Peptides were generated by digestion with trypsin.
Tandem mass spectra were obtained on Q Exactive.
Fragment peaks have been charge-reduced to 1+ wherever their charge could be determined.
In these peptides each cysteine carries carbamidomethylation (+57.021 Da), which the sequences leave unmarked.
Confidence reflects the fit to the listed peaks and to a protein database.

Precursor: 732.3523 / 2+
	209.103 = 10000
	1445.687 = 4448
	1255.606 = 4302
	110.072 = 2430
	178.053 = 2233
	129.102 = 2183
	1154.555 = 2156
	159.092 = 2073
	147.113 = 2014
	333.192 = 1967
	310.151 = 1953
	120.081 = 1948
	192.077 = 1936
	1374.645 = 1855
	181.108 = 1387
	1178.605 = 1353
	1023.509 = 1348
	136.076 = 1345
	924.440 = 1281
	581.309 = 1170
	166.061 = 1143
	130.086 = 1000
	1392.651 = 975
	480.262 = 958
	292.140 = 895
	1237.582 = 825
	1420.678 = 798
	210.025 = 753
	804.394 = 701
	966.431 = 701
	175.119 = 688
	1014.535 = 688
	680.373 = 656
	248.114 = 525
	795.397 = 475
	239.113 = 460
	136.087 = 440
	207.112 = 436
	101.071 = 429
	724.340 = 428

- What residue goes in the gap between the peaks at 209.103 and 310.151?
  The step is 101.048; threonine (T) has residue mass 101.048 and matches it.

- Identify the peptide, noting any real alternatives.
  AHTMVEDVTFWK
Assignment confidence: 0.99
Other candidates: none close

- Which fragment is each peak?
  209.103: b(2)
1255.606: y(10)
110.072: Imm-H
129.102: y(1)-H2O
1154.555: y(9)
159.092: Imm-W
147.113: y(1)
333.192: y(2)
310.151: b(3)
120.081: Imm-F
1374.645: y(11)-H2O
181.108: a(2)
1023.509: y(8)
924.440: y(7)
581.309: y(4)
130.086: y(1)-NH3
1392.651: y(11)
480.262: y(3)
292.140: b(3)-H2O
1237.582: y(10)-H2O
966.431: b(9)-H2O
680.373: y(5)
795.397: y(6)
239.113: internal-HT

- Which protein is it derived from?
  Clathrin heavy chain (NEMVEDRAFT_v1g163153, A7RVC0), residues 101 to 112.

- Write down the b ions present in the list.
  b2 and b3.

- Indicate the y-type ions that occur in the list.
  y1, y2, y3, y4, y5, y6, y7, y8, y9, y10 and y11.

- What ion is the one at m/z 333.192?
  The peak at m/z 333.192 is the ion y(2), which here means the last 2 residues (WK), charge 1+.